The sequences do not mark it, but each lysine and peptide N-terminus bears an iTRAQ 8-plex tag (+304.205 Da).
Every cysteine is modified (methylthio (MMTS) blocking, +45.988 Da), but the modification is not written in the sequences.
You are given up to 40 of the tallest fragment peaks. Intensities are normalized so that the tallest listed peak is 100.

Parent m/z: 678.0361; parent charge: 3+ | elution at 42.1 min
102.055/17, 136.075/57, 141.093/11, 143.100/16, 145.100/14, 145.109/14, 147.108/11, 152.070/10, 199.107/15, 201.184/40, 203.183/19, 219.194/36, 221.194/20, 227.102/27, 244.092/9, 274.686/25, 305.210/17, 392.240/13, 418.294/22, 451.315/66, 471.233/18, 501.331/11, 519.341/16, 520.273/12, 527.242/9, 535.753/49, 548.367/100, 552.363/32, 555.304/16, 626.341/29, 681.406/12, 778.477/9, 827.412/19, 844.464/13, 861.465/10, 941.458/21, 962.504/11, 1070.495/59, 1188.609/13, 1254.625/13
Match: SYASNNELAVMPK
ID confidence: high, 99%
Also possible: none found
Molecular formula: C75[13C]14H146N22[15N]2O27S | Precursor mass error: -2.7 ppm | Intensity explained: 51% | Cleavages seen: 9 of 12 | Residues the ladder does not order: S4-N5, L8-A9, V10-M11
Explained peaks:
  451.32 y1 +K
  548.37 y2 +P
  274.69 y2²⁺
  778.48 y4 +VM
  392.24 b1 +S
  555.30 b2 +Y
  626.34 b3 +A
  827.41 b5 +SN
  941.46 b6 +N
  1070.50 b7 +E
  1254.63 b9 +LA
  244.09 int. NE
  102.06 immonium E
  136.08 immonium Y
  305.21 whole tag

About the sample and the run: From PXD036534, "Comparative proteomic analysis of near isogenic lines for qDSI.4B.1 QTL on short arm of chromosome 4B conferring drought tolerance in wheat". The sample was sourced from Triticum aestivum. Sample conditions: strain: near-isogenic line pair qDSI.4B.1-8; material: flag leaf; time: 7 days after anthesis; fraction: 8. Cleaved with trypsin. Spectra from Q Exactive HF.